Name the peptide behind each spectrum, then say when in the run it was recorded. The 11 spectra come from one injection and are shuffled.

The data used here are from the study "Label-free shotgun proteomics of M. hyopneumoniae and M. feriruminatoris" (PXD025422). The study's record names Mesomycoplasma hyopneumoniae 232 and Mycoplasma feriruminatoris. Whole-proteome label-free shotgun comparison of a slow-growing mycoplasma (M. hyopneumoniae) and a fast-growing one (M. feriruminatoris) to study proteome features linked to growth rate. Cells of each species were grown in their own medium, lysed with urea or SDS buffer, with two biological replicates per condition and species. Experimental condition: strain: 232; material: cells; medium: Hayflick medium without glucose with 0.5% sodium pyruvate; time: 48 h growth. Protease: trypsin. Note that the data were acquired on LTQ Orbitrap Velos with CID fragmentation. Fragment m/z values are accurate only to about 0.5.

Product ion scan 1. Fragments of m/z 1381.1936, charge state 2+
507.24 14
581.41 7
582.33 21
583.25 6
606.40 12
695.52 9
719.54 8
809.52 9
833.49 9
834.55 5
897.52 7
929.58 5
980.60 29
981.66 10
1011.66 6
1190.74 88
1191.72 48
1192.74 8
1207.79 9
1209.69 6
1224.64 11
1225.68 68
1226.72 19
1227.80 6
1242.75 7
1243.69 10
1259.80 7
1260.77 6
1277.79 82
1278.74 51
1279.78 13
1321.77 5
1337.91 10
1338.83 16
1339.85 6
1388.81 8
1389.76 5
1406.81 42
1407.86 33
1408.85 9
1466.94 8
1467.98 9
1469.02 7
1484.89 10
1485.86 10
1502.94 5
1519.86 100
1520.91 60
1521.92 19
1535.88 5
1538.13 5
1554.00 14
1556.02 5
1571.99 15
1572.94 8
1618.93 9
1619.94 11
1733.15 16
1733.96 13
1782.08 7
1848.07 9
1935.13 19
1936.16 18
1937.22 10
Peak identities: {"507.24": "y4+", "606.40": "y5+", "719.54": "y6+", "833.49": "y7+", "980.60": "y8+", "1190.74": "y10+", "1277.79": "y11+", "1406.81": "y12+", "1519.86": "y13+", "1618.93": "y14+", "1733.15": "y15+", "1848.07": "y16+", "1935.13": "y17+", "1242.75": "b12+", "1484.89": "b14+", "1571.99": "b15+", "1782.08": "b17+", "1259.80": "y11-H2O+", "1388.81": "y12-H2O+", "1502.94": "y13-NH3+", "581.41": "b6-H2O+", "582.33": "b6-NH3+", "695.52": "b7-NH3+", "809.52": "b8-H2O+", "897.52": "b9-NH3+", "1011.66": "b10-H2O+", "1224.64": "b12-H2O+", "1225.68": "b12-NH3+", "1337.91": "b13-H2O+", "1338.83": "b13-NH3+", "1466.94": "b14-H2O+", "583.25": "b6-NH3+ iso1", "834.55": "y7+ iso1", "981.66": "y8+ iso1", "1191.72": "y10+ iso1", "1226.72": "b12-NH3+ iso1", "1278.74": "y11+ iso1", "1339.85": "b13-NH3+ iso1", "1407.86": "y12+ iso1", "1485.86": "b14+ iso1", "1520.91": "y13+ iso1", "1572.94": "b15+ iso1", "1619.94": "y14+ iso1", "1733.96": "y15+ iso1", "1936.16": "y17+ iso1"}
Best candidate: QAATNIIDSDNVIESPIFNIVNMDK (99%)
Elution time: 111.1 minutes

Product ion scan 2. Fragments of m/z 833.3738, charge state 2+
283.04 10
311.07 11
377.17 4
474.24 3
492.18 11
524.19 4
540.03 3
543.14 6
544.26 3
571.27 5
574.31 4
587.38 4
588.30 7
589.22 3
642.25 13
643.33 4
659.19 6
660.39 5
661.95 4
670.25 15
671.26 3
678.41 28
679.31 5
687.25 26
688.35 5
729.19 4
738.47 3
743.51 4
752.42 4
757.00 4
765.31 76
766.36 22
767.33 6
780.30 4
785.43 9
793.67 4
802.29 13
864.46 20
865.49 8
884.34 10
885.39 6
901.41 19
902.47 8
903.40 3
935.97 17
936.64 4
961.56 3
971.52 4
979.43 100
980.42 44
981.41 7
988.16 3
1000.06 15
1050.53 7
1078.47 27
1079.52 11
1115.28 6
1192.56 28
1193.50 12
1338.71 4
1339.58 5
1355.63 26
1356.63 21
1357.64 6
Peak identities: {"377.17": "y3+", "492.18": "y4+", "765.31": "y6+", "864.46": "y7+", "979.43": "y8+", "1078.47": "y9+", "1192.56": "y10+", "1355.63": "y11+", "311.07": "b2+", "588.30": "b4+", "687.25": "b5+", "802.29": "b6+", "901.41": "b7+", "571.27": "b4-NH3+", "670.25": "b5-NH3+", "884.34": "b7-NH3+", "971.52": "b8-NH3+", "283.04": "a2+", "678.41": "y5+ or y11++", "589.22": "b4+ iso1", "671.26": "b5-NH3+ iso1", "688.35": "b5+ iso1", "766.36": "y6+ iso1", "865.49": "y7+ iso1", "885.39": "b7-NH3+ iso1", "902.47": "b7+ iso1", "980.42": "y8+ iso1", "1079.52": "y9+ iso1", "1193.50": "y10+ iso1", "1356.63": "y11+ iso1"}
Best candidate: YFYNVDVSWDETK (99%)
Elution time: 84.0 minutes

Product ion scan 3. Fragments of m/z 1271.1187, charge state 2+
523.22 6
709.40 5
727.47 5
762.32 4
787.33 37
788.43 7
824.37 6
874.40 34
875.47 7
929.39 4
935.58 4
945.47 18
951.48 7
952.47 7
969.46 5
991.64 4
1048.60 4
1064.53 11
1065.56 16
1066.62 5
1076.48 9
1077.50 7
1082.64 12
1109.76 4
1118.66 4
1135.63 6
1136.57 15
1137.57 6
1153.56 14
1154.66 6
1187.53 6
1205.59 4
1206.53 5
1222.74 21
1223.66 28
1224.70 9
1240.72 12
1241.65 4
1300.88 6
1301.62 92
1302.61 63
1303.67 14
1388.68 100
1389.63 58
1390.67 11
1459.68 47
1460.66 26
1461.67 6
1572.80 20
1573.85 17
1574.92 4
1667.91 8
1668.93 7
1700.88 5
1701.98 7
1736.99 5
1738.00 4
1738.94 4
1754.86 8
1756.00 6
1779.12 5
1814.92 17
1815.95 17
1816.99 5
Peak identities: {"787.33": "y7+", "874.40": "y8+", "945.47": "y9+", "1076.48": "y10+", "1301.62": "y12+", "1388.68": "y13+", "1459.68": "y14+", "1572.80": "y15+", "1700.88": "y16+", "1814.92": "y17+", "1206.53": "y22++", "727.47": "b6+", "969.46": "b8+", "1082.64": "b9+", "1153.56": "b10+", "1240.72": "b11+", "1667.91": "b15+", "1754.86": "b16+", "1187.53": "y11-NH3+", "523.22": "b5-H2O+", "709.40": "b6-H2O+", "824.37": "b7-NH3+", "951.48": "b8-H2O+", "952.47": "b8-NH3+", "1064.53": "b9-H2O+", "1065.56": "b9-NH3+", "1135.63": "b10-H2O+", "1136.57": "b10-NH3+", "1222.74": "b11-H2O+", "1223.66": "b11-NH3+", "1736.99": "b16-H2O+", "788.43": "y7+ iso1", "875.47": "y8+ iso1", "1066.62": "b9-NH3+ iso1", "1077.50": "y10+ iso1", "1137.57": "b10-NH3+ iso1", "1154.66": "b10+ iso1", "1224.70": "b11-NH3+ iso1", "1241.65": "b11+ iso1", "1302.61": "y12+ iso1", "1389.63": "y13+ iso1", "1460.66": "y14+ iso1", "1573.85": "y15+ iso1", "1668.93": "b15+ iso1", "1738.00": "b16-H2O+ iso1", "1756.00": "b16+ iso1", "1815.95": "y17+ iso1"}
Best candidate: EGQLIWNQLASPQMASPETSPEK (99%)
Elution time: 84.5 minutes

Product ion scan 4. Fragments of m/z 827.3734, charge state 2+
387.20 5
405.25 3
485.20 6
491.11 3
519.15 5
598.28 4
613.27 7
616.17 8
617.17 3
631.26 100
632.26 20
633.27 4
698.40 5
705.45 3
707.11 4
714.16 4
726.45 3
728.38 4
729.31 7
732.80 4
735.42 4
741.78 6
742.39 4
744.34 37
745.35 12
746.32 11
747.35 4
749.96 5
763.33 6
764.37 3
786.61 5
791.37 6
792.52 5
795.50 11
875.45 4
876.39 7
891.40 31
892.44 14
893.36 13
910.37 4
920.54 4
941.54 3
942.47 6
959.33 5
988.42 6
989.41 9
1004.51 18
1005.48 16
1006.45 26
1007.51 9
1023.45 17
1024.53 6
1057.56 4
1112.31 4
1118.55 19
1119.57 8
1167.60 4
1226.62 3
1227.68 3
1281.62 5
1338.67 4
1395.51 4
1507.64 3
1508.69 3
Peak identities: {"405.25": "y3+", "631.26": "y5+", "744.34": "y6+", "891.40": "y7+", "1004.51": "y8+", "1118.55": "y9+", "1281.62": "y10+", "1338.67": "y11+", "698.40": "y12++", "763.33": "b8+", "910.37": "b9+", "1023.45": "b10+", "1507.64": "b14+", "387.20": "y3-H2O+", "613.27": "y5-H2O+", "726.45": "y6-H2O+", "519.15": "b6-NH3+", "1006.45": "b10-NH3+", "764.37": "b8+ iso1", "892.44": "y7+ iso1", "1007.51": "b10-NH3+ iso1", "1024.53": "b10+ iso1", "1119.57": "y9+ iso1", "1508.69": "b14+ iso1"}
Best candidate: GNSGGYNLM[Oxidation]LPEEEK (99%)
Elution time: 62.1 minutes

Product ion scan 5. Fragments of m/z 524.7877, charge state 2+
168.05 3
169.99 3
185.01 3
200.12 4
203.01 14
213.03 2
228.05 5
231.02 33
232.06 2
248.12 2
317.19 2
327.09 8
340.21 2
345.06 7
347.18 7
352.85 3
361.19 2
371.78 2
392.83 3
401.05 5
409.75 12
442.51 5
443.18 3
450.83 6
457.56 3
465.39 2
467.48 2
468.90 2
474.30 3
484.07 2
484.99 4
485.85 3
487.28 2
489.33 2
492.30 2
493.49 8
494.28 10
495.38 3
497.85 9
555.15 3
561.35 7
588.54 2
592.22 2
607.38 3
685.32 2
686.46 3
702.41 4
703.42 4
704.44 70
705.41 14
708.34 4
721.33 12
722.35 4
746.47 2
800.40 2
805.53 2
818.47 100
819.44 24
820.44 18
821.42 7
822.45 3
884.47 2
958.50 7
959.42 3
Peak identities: {"347.18": "y3+", "494.28": "y4+", "607.38": "y5+", "704.44": "y6+", "818.47": "y7+", "409.75": "y7++", "474.30": "y8++", "231.02": "b2+", "345.06": "b3+", "702.41": "b6+", "686.46": "y6-H2O+", "213.03": "b2-H2O+", "327.09": "b3-H2O+", "685.32": "b6-NH3+", "884.47": "b8-H2O+", "203.01": "a2+", "317.19": "a3+", "495.38": "y4+ iso1", "705.41": "y6+ iso1", "819.44": "y7+ iso1"}
Best candidate: TENPIFSLK (99%)
Elution time: 71.0 minutes

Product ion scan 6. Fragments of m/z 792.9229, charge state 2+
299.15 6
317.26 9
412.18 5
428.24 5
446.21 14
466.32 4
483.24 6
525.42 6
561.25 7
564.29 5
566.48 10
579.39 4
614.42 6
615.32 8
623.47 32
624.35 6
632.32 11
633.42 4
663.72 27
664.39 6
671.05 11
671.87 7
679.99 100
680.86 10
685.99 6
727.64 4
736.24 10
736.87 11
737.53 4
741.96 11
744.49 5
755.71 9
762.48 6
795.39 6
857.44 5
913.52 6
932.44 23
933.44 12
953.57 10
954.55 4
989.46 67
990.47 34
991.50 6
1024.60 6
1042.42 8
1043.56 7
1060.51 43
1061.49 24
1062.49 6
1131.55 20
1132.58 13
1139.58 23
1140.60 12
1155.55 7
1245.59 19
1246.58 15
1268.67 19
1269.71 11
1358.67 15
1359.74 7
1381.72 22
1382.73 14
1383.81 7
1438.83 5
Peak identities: {"317.26": "y3+", "446.21": "y4+", "561.25": "y5+", "632.32": "y6+", "795.39": "y7+", "932.44": "y8+", "989.46": "y9+", "1060.51": "y10+", "1131.55": "y11+", "566.48": "y11++", "1245.59": "y12+", "623.47": "y12++", "1358.67": "y13+", "679.99": "y13++", "736.87": "y14++", "525.42": "b5+", "953.57": "b9+", "1024.60": "b10+", "1139.58": "b11+", "1268.67": "b12+", "1381.72": "b13+", "1438.83": "b14+", "299.15": "y3-H2O+", "428.24": "y4-H2O+", "615.32": "y6-NH3+", "1042.42": "y10-H2O+", "671.05": "y13-H2O++", "579.39": "b6-NH3+", "762.48": "a8+", "633.42": "y6+ iso1", "933.44": "y8+ iso1", "954.55": "b9+ iso1", "990.47": "y9+ iso1", "1061.49": "y10+ iso1", "1132.58": "y11+ iso1", "1140.60": "b11+ iso1", "1246.58": "y12+ iso1", "1269.71": "b12+ iso1", "1359.74": "y13+ iso1", "1382.73": "b13+ iso1"}
Best candidate: IIINAAGHYADEIGK (99%)
Elution time: 61.8 minutes

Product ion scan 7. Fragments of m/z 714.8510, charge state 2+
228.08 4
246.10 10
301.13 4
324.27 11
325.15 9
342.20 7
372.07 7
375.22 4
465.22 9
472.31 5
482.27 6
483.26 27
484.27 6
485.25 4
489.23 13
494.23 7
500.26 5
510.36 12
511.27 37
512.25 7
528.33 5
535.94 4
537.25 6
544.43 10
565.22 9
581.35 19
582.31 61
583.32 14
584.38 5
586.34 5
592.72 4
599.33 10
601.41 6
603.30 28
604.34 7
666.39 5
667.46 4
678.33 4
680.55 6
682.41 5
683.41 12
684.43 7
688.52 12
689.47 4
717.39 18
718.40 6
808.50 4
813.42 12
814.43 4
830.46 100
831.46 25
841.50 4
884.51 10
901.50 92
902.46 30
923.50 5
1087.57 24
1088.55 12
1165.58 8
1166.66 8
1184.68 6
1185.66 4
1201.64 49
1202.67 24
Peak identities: {"246.10": "y2+", "375.22": "y3+", "489.23": "y4+", "603.30": "y5+", "717.39": "y6+", "830.46": "y7+", "901.50": "y8+", "1087.57": "y9+", "544.43": "y9++", "1201.64": "y10+", "601.41": "y10++", "342.20": "b3+", "528.33": "b4+", "599.33": "b5+", "472.31": "y4-NH3+", "586.34": "y5-NH3+", "813.42": "y7-NH3+", "884.51": "y8-NH3+", "1184.68": "y10-NH3+", "324.27": "b3-H2O+", "510.36": "b4-H2O+", "511.27": "b4-NH3+", "581.35": "b5-H2O+", "582.31": "b5-NH3+", "808.50": "b7-H2O+", "923.50": "b8-NH3+", "1165.58": "b10-H2O+", "500.26": "a4+", "512.25": "b4-NH3+ iso1", "583.32": "b5-NH3+ iso1", "604.34": "y5+ iso1", "718.40": "y6+ iso1", "814.43": "y7-NH3+ iso1", "831.46": "y7+ iso1", "902.46": "y8+ iso1", "1088.55": "y9+ iso1", "1185.66": "y10-NH3+ iso1", "1202.67": "y10+ iso1"}
Best candidate: QVNWAINNNEAR (99%)
Elution time: 53.5 minutes

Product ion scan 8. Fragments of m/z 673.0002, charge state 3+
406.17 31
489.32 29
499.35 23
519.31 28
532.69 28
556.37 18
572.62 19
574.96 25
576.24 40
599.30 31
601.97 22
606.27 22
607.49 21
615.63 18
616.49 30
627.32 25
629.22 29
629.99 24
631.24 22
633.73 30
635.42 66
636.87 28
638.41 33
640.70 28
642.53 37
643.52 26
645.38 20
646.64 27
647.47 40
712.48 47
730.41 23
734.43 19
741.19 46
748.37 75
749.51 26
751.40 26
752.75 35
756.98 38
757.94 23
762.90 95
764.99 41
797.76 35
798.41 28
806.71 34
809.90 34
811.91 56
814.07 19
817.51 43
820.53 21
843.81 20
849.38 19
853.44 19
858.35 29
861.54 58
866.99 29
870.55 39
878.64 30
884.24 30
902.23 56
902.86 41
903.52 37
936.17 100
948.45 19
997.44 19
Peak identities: {"489.32": "y5+", "576.24": "y6+", "647.47": "y7+", "748.37": "y8+", "806.71": "y16++", "870.55": "y17++", "406.17": "b3+", "519.31": "b4+", "606.27": "b5+", "884.24": "b7+", "997.44": "b8+", "635.42": "b11++", "764.99": "b14++", "843.81": "b16++", "936.17": "b18++", "730.41": "y8-H2O+", "751.40": "b6-H2O+", "749.51": "y8+ iso1"}
Best candidate: NYQISYDLSNATASGTAIK (99%)
Elution time: 72.0 minutes

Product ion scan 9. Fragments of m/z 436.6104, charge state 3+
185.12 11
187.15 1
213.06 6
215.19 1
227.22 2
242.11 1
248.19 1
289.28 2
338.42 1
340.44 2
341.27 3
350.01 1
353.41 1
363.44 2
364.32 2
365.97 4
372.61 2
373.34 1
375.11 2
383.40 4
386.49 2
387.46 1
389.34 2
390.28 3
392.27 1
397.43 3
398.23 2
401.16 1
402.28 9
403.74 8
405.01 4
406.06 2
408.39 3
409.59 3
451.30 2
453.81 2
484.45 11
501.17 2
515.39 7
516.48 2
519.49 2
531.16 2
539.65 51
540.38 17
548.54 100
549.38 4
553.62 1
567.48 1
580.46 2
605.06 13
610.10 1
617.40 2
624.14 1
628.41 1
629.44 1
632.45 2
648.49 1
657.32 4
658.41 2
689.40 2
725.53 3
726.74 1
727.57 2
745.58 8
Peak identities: {"289.28": "y2+", "402.28": "y3+", "515.39": "y4+", "725.53": "y6+", "363.44": "y6++", "484.45": "y8++", "548.54": "y9++", "605.06": "y10++", "213.06": "b2+", "341.27": "b3+", "397.43": "b7++", "185.12": "a2+", "516.48": "y4+ iso1"}
Best candidate: VIQNKPIILNR (99%)
Elution time: 43.6 minutes

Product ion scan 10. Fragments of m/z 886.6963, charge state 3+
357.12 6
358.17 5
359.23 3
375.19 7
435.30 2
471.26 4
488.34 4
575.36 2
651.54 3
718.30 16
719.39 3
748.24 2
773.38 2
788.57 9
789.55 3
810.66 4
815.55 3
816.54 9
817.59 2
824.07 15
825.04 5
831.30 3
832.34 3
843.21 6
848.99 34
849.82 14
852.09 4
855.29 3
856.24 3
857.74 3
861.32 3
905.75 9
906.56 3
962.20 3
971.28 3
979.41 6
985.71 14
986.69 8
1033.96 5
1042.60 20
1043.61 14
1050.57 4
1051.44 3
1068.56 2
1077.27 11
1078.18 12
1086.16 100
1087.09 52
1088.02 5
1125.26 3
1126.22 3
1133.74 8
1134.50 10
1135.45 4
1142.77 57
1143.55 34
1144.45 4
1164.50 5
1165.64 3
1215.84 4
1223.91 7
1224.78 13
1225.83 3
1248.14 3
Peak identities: {"435.30": "y3+", "718.30": "y5+", "979.41": "y7+", "1050.57": "y8+", "1164.50": "y9+", "788.57": "y12++", "824.07": "y13++", "905.75": "y14++", "985.71": "y15++", "1042.60": "y16++", "1086.16": "y17++", "1142.77": "y18++", "1223.91": "y19++", "816.54": "y19+++", "848.99": "y20+++", "375.19": "b3+", "488.34": "b4+", "575.36": "b5+", "861.32": "y6-NH3+", "357.12": "b3-H2O+", "471.26": "b4-NH3+", "719.39": "y5+ iso1", "1051.44": "y8+ iso1", "1165.64": "y9+ iso1"}
Best candidate: NPYLSNC[Carbamidomethyl]YAC[Carbamidomethyl]NHNATC[Carbamidomethyl]PWC[Carbamidomethyl]QK (99%)
Elution time: 62.3 minutes

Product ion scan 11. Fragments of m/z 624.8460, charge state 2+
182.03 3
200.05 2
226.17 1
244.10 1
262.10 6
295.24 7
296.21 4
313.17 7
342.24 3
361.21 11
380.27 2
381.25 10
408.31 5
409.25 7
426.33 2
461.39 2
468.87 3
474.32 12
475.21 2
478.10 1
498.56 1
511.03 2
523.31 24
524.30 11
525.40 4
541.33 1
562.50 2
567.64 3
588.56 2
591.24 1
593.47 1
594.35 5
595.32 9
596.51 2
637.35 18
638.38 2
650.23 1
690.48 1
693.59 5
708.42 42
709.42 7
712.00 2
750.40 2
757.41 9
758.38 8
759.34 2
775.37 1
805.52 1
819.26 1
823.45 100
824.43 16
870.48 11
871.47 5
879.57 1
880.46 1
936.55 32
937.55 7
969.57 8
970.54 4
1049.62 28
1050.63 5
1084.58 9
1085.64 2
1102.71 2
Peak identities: {"262.10": "y2+", "361.21": "y3+", "474.32": "y4+", "637.35": "y5+", "708.42": "y6+", "823.45": "y7+", "936.55": "y8+", "468.87": "y8++", "1049.62": "y9+", "313.17": "b3+", "426.33": "b4+", "541.33": "b5+", "775.37": "b7+", "182.03": "b2-H2O+", "295.24": "b3-H2O+", "408.31": "b4-H2O+", "409.25": "b4-NH3+", "523.31": "b5-H2O+", "594.35": "b6-H2O+", "595.32": "b6-NH3+", "757.41": "b7-H2O+", "870.48": "b8-H2O+", "969.57": "b9-H2O+", "1084.58": "b10-H2O+", "475.21": "y4+ iso1", "596.51": "b6-NH3+ iso1", "638.38": "y5+ iso1", "709.42": "y6+ iso1", "824.43": "y7+ iso1", "937.55": "y8+ iso1", "1050.63": "y9+ iso1"}
Best candidate: QALIDAYIVDK (99%)
Elution time: 74.3 minutes